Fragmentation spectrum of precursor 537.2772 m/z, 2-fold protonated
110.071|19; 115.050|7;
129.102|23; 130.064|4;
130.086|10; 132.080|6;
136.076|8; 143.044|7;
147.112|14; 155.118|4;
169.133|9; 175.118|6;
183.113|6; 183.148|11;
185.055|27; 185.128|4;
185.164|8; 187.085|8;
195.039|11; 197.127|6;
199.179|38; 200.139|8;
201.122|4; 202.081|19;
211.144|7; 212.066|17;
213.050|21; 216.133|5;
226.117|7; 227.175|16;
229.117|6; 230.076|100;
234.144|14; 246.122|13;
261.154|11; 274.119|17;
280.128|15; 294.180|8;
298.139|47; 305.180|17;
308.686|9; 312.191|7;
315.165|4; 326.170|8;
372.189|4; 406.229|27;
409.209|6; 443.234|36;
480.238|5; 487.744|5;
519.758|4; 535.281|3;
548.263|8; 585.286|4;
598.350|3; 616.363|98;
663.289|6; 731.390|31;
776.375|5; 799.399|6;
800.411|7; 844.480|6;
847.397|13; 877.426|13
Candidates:
1. DNIDPLTASK 0.99
Chemical formula: C45H76N12O18
Matched intensity: 52%
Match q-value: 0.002
Order not fixed by the main ion series: D1-N2, P5-L6
Matched peaks: y1-H2O 129.102, y1-NH3 130.086, y1 147.112, internal PL-CO 183.148, internal ID-CO 201.122, a2 202.081, internal PL 211.144, b2-H2O 212.066, b2-NH3 213.050, y2-H2O 216.133, internal ID 229.117, b2 230.076, y2 234.144, internal PLT-H2O 294.180, y3 305.180, y6^2 308.686, internal PLT 312.191, a3 315.165, internal IDP 326.170, y4 406.229, y6-H2O 598.350, y6 616.363, y7 731.390, y8 844.480

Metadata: The digest was prepared with trypsin. The instrument in this experiment was Q Exactive. Processing: isotope clusters collapsed and converted to charge 1; other peaks left as measured.